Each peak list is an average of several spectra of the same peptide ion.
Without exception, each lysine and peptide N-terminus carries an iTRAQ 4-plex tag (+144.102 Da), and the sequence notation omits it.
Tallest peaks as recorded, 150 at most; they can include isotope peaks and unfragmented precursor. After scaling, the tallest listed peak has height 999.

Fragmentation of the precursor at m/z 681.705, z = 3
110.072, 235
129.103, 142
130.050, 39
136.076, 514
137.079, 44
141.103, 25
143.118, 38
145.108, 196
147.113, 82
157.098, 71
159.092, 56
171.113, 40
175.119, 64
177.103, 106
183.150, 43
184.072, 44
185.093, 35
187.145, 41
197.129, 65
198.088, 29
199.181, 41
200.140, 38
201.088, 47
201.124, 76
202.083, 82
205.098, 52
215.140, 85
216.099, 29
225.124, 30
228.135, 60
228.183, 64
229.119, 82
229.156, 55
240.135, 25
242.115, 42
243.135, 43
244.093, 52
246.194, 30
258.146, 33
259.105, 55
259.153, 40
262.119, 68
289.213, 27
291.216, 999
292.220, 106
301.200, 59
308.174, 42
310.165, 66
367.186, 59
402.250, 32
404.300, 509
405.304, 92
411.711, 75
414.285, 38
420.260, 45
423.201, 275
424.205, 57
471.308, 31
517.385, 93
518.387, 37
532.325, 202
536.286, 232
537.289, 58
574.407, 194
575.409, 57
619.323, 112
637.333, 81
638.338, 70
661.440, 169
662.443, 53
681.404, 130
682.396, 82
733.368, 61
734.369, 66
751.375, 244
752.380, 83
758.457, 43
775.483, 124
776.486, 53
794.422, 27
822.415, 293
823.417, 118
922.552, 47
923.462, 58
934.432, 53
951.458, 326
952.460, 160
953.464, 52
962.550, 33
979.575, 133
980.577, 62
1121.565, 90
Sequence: YDITNAEIGFNSGLIK
Estimated probability: 99%
Modifications: only the fixed ones | Theoretical neutral mass: 2042.0928 Da | Stretches of unproven order: none
Ion assignments: y1 291.216; y2 404.300; y3 517.385; y4 574.407; y5 661.440; y6 775.483; y7 922.552; y8 979.575; b1 308.174; b2 423.201; b3 536.286; b4 637.333; b5 751.375; b6 822.415; b7 951.458; b9 1121.565; y6-NH3 758.457; y8-NH3 962.550; b4-H2O 619.323; b5-H2O 733.368; b7-NH3 934.432; a6 794.422; a7 923.462; internal IG-CO 143.118; internal IG 171.113; internal GF-CO 177.103; internal NS-H2O 184.072; internal IT-CO 187.145; internal IT-H2O 197.129; internal TN-H2O 198.088; internal AE 201.088; internal DI-CO 201.124; internal NS 202.083; internal GF 205.098; internal IT 215.140; internal TN 216.099; internal EI-H2O 225.124; internal DI 229.119; internal SGL-H2O 240.135; internal EI 243.135; internal SGL 258.146; internal NSG 259.105; internal FN 262.119; imm(Y) 136.076; intact tag 145.108; imm(Y) M+1 137.079; y1 M+1 292.220; y2 M+1 405.304; b2 M+1 424.205; y3 M+1 518.387; b3 M+1 537.289; y4 M+1 575.409; y5 M+1 662.443; b5 M+1 752.380; y6 M+1 776.486; b6 M+1 823.417; b7 M+1 952.460; b7 M+2 953.464; y8 M+1 980.577

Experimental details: The sample originates from Plasmodium falciparum. Which fragmentation method? HCD.